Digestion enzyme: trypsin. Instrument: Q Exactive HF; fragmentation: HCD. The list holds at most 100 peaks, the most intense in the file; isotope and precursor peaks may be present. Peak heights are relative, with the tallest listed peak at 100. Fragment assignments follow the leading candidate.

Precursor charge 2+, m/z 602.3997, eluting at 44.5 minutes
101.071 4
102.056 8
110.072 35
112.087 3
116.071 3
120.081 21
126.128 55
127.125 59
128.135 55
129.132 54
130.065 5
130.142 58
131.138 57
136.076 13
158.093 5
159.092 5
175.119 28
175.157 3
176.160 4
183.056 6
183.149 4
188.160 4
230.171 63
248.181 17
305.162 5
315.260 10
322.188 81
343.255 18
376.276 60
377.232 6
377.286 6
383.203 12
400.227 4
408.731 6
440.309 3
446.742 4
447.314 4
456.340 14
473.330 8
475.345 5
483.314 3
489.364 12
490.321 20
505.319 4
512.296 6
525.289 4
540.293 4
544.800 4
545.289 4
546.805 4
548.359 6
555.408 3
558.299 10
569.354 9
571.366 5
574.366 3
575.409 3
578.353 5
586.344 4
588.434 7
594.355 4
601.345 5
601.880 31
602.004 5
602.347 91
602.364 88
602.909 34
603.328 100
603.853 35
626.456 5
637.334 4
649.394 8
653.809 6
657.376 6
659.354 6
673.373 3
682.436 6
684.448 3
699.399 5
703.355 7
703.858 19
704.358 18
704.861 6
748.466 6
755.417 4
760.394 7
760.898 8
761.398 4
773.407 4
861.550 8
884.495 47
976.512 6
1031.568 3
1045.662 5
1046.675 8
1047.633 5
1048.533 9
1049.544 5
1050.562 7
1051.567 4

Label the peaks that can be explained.
126.128 reporter ion, 127.125 reporter ion, 128.135 reporter ion, 129.132 reporter ion, 130.142 reporter ion, 131.138 reporter ion, 230.171 intact tag, 315.260 a1+, 343.255 b1+, 376.276 y1+, 447.314 y2+, 456.340 b2+, 555.408 b3+, 578.353 y3+, 649.394 y4+, 748.466 y5+, 861.550 y6+

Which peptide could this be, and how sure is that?
[TMT6plex]-IIVAMAK[TMT6plex]
P(correct): 98%
Next best: -

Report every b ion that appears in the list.
b1, b2 and b3.